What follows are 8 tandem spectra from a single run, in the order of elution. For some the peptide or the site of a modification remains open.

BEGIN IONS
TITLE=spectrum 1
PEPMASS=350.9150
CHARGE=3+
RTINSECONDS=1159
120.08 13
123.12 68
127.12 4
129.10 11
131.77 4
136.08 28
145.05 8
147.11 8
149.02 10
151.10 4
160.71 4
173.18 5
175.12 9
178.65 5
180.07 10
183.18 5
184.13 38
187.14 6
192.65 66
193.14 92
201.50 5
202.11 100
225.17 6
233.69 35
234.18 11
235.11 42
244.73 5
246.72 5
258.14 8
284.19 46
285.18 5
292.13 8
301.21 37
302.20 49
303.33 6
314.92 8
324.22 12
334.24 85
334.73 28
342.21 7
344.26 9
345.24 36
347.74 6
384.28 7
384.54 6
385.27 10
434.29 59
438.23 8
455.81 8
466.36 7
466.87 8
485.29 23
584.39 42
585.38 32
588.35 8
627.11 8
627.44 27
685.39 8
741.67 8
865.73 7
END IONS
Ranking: unassigned

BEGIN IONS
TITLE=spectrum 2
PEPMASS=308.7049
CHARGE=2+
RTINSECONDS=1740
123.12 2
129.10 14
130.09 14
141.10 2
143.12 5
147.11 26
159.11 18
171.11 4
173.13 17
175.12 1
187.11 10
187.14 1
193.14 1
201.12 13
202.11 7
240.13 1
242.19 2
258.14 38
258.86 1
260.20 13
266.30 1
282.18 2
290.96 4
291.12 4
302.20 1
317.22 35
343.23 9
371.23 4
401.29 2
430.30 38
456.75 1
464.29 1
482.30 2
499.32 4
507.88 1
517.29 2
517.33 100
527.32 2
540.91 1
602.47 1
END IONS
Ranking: no confident match

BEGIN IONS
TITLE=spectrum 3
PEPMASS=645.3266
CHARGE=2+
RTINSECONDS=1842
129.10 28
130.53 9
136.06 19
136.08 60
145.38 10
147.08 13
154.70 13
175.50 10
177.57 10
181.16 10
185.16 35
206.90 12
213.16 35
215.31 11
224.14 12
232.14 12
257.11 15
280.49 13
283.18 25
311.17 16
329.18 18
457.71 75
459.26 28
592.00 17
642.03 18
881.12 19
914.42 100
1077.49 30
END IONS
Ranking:
1. VLYPNDEPSAGK [tentative, 55%]
What each peak is:
129.10,y1-H2O
136.08,imm Y
185.16,a2
213.16,b2
457.71,y9^2+
459.26,y5
914.42,y9
1077.49,y10

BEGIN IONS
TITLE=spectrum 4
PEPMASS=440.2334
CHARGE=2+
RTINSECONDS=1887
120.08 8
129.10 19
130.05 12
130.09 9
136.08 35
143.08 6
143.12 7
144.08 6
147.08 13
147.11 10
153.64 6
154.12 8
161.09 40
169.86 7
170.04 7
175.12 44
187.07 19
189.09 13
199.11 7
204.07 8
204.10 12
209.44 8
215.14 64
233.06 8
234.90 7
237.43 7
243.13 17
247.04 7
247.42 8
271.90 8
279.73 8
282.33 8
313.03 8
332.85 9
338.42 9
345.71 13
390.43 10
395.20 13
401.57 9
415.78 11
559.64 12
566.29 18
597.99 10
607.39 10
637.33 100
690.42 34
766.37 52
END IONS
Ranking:
1. IEAYLDR [leaning, 65%]
2. LEAYLDR [doubtful, 5%]
These differ only by I and L, which have the same mass.
What each peak is (best match):
136.08,imm Y
175.12,y1
215.14,a2
243.13,b2
566.29,y4
637.33,y5
766.37,y6

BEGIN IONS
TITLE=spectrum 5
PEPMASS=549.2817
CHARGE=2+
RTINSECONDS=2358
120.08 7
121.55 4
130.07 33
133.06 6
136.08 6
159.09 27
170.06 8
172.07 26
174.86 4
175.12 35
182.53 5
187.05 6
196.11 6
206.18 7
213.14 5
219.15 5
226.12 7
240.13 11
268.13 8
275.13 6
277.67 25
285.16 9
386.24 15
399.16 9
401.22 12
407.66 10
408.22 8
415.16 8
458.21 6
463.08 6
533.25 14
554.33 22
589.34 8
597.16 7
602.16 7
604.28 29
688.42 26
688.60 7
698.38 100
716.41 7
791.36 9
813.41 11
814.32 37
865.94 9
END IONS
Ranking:
1. NGLDPSIPER [leaning, 75%]
What each peak is:
172.07,b2
175.12,y1
268.13,b3-NH3
285.16,b3
401.22,y3
698.38,y6
813.41,y7

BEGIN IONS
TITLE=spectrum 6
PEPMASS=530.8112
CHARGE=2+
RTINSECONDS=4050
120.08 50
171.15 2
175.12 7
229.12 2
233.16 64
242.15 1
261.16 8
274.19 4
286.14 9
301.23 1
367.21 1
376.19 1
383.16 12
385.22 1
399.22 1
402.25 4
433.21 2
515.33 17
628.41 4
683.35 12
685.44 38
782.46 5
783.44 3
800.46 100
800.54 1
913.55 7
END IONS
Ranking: none found

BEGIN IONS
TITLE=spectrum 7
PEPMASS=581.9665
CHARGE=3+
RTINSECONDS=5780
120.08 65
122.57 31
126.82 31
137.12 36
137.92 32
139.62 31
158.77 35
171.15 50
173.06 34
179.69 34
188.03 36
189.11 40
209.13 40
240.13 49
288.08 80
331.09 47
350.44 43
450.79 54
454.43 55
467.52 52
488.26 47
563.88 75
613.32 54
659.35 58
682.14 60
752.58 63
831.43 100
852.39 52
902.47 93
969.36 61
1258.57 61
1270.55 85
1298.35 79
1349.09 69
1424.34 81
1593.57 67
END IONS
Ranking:
1. DGDALLGSIAAFMGHLR [fairly confident, 90%]
PTMs: none | Monoisotopic mass: 1742.8774 Da | Precursor error: +0.2 ppm
What each peak is:
120.08,imm F
173.06,b2
288.08,b3
613.32,y5
831.43,y7
902.47,y8

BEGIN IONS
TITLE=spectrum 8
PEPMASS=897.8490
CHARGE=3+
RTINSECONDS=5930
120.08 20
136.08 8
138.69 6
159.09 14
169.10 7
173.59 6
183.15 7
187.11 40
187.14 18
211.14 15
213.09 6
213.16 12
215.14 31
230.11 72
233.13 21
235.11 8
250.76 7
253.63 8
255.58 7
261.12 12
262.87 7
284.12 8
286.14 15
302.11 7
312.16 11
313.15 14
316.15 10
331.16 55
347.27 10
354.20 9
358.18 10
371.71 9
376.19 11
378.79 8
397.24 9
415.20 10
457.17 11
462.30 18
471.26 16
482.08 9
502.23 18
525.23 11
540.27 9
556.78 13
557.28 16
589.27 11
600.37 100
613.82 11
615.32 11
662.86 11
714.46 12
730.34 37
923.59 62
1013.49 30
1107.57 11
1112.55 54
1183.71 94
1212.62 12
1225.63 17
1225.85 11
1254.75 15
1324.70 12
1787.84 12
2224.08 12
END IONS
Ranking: none found

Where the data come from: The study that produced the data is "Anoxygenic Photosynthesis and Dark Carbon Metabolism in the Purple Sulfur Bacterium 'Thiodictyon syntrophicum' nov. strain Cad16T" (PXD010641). Material from Candidatus Thiodictyon syntrophicum str. Cad16 was analysed. Experimental condition: strain: Cad16T; genome: GCA_002813775.1; material: cells from in situ dialysis bag culture; medium: autotrophic Pfennig's medium II; setting: Lake Cadagno chemocline, in situ. Cleaved with trypsin. Instrument = Q Exactive; fragmentation = HCD.